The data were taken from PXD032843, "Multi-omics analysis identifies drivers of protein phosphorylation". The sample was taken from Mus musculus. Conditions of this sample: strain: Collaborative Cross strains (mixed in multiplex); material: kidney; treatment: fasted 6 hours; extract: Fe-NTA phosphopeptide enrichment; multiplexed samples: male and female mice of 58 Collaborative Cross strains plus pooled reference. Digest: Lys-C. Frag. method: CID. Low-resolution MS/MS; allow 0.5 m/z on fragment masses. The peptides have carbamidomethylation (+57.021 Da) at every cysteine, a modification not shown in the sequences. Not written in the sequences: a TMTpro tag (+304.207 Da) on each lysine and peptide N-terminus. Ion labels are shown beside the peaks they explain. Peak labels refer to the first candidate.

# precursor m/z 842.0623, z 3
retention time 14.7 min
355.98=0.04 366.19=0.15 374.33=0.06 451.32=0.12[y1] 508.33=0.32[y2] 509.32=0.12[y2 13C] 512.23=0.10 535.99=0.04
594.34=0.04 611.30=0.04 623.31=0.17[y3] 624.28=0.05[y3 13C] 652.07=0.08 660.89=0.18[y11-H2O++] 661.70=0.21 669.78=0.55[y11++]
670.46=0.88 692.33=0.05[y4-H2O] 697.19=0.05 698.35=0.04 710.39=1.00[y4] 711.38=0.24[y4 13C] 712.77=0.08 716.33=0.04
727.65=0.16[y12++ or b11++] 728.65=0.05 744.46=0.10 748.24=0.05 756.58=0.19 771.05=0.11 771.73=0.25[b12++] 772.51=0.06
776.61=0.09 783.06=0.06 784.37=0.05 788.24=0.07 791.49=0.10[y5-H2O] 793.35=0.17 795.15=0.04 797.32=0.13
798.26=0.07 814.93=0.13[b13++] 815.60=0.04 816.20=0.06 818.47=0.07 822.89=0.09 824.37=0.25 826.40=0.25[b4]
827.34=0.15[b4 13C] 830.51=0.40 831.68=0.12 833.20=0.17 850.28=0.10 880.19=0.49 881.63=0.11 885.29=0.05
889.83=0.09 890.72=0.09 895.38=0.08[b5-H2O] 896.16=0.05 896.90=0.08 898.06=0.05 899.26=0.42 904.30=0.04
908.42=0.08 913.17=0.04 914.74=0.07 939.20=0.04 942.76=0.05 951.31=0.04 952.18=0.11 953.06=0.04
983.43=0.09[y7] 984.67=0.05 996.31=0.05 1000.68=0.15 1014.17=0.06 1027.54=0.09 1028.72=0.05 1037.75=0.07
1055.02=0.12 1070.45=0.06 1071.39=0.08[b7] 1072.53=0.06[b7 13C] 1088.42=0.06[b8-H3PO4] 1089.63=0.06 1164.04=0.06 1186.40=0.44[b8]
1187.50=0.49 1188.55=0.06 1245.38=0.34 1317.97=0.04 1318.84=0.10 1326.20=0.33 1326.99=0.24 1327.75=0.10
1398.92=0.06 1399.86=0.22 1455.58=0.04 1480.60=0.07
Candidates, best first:
1. S[Phospho]PQESTGDPGNSSSVSDGK (0.95)
Calculated monoisotopic mass: 2523.1623 Da | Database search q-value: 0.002 | Protein: Zinc finger transcription factor Trps1 (Trps1, Q925H1) | Residues: 1041-1059 | Residues whose order the peaks leave open: S1-E4, S5-G7, P9-S12, S14-V15